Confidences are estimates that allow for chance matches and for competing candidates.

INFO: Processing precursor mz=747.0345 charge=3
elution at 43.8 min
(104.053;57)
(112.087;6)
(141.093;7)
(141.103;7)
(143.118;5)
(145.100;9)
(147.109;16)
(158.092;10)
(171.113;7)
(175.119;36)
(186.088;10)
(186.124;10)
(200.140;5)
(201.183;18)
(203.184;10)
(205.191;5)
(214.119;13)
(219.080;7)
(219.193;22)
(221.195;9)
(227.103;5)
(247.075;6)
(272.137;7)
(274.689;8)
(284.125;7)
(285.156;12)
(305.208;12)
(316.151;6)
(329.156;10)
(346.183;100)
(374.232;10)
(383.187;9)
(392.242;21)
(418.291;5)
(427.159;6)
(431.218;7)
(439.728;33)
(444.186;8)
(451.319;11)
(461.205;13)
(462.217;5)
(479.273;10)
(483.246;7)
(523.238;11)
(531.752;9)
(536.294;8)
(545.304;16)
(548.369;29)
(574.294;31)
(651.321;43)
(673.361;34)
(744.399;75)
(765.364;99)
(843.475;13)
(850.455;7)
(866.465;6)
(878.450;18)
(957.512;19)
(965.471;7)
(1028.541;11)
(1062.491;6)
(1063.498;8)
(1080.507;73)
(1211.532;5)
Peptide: (+304.21)-SSGDNLSDMANVAVIDGNR (confidence 99%)
Precursor error: -1.6 ppm
Intensity explained: 73%
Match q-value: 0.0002
Fragment assignments: 104.05 -> imm M, 112.09 -> imm R-NH3, 143.12 -> int VA-CO, 158.09 -> y1-NH3, 171.11 -> int VA, 175.12 -> y1, 186.09 -> int AN, 186.12 -> int NV-CO, 214.12 -> int NV, 219.08 -> int DM-CO, 247.08 -> int DM, 272.14 -> y2-NH3, 285.16 -> int ANV, 316.15 -> int LSD, 329.16 -> y3-NH3, 346.18 -> y3, 392.24 -> b1, 444.19 -> y4-NH3, 461.21 -> y4, 479.27 -> b2, 536.29 -> b3, 574.29 -> y5, 651.32 -> b4, 673.36 -> y6, 744.40 -> y7, 765.36 -> b5, 843.48 -> y8, 850.46 -> a6, 878.45 -> b6, 957.51 -> y9, 965.47 -> b7, 1028.54 -> y10, 1062.49 -> b8-H2O, 1063.50 -> b8-NH3, 1080.51 -> b8, 1211.53 -> b9

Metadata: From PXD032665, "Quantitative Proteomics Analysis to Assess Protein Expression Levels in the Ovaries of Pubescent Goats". The sample was taken from Capra hircus. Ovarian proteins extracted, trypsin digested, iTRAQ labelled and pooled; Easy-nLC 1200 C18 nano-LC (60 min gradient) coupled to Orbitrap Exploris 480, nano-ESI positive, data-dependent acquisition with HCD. Conditions of this sample: strain: Anhui white goat; material: ovary; itraq mix: prepubertal and pubertal ovaries. The digest was prepared with trypsin.